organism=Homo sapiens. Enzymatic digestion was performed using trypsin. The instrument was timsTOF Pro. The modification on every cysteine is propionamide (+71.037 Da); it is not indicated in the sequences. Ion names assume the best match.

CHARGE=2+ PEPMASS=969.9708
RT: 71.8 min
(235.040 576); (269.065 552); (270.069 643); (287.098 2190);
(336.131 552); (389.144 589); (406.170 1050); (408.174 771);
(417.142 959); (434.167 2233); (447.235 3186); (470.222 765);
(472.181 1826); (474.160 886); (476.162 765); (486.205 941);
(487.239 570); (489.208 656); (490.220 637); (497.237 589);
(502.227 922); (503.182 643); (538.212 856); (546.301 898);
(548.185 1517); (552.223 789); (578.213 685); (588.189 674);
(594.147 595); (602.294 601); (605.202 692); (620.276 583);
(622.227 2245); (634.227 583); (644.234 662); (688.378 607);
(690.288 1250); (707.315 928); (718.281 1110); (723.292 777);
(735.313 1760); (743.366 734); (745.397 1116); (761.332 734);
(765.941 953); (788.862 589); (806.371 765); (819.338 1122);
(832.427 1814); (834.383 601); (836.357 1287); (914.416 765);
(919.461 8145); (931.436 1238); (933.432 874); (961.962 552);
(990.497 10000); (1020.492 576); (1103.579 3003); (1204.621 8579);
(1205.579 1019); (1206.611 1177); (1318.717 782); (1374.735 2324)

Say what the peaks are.
- 447.24: y4
- 546.30: y5
- 745.40: y7
- 832.43: y8
- 919.46: y9
- 990.50: y10
- 1103.58: y11
- 1204.62: y12
- 1374.74: y14
- 287.10: b3
- 434.17: b4
- 622.23: b6
- 735.31: b7
- 836.36: b8
- 1020.49: b10
- 487.24: y10-NH3++
- 270.07: b3-NH3
- 417.14: b4-NH3
- 548.19: b5-NH3
- 605.20: b6-NH3
- 718.28: b7-NH3
- 819.34: b8-NH3
- 931.44: b9-H2O
- 406.17: a4
- 707.32: a7

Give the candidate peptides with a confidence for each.
GNDFMGITLASSQAVSNAR, probability 0.99

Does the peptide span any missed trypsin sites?
No missed sites.

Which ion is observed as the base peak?
Identity of m/z 990.497: y10 - the last 10 residues (ASSQAVSNAR), charge 1+.

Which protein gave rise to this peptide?
Glyoxalase domain-containing protein 4 (GLOD4, Q9HC38), residues 98 to 116.